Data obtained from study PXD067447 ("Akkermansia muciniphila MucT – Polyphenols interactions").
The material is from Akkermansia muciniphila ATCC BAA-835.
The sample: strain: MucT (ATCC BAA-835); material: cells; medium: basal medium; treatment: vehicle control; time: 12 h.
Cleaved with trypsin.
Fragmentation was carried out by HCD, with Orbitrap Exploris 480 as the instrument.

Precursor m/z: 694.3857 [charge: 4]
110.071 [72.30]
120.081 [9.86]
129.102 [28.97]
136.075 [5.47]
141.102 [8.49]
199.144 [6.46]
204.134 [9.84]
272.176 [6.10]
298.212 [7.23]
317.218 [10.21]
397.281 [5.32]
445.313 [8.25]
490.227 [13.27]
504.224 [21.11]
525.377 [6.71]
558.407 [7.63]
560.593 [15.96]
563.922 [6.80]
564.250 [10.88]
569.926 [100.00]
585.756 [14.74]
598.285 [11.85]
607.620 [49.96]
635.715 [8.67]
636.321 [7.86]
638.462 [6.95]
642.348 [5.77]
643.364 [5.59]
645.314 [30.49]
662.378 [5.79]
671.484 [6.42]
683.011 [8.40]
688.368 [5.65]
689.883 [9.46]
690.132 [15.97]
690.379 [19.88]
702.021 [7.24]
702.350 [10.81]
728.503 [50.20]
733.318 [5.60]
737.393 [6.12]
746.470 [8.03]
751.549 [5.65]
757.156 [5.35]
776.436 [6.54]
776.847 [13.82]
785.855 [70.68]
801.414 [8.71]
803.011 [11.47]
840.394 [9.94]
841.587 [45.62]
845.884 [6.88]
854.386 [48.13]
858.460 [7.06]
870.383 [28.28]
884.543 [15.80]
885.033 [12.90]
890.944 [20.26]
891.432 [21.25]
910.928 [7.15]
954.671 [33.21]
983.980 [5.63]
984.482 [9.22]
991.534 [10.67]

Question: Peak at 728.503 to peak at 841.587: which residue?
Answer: The match is leucine or isoleucine (L/I): gap 113.084, residue mass 113.084.

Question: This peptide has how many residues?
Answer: A total of 24 residues.

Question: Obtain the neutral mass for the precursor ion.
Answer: The calculation (m/z − 1.00728) × 4 returns 2773.514 Da.

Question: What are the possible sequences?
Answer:
1. EADRFNHHYIGTEHLLLGLLKLGK (prob. 99%)

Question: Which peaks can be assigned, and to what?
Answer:
b14+++	569.93
immonium H	110.07
b13++	785.86
y7	728.50
b15+++	607.62
b14++	854.39
y8	841.59
y9	954.67
b16+++	645.31
y1-H2O	129.10
b7	870.38
b8++	504.22
prec-NH3++++ 13C	690.38
prec-NH3++++	690.13
y16++	884.54
b9++	585.76
b13-H2O++	776.85
y15++	803.01
b18+++ 13C	702.35
y3	317.22
immonium F	120.08
y2	204.13
prec-H2O++++	689.88
y17+++	635.72
b17+++	683.01
y4	445.31
y14++	746.47
b18+++	702.02
b15++	910.93
y6	671.48
immonium Y	136.08
internal-LLLG	397.28

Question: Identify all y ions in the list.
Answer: y2, y3, y4, y6, y7, y8, y9, y14, y15, y16 and y17.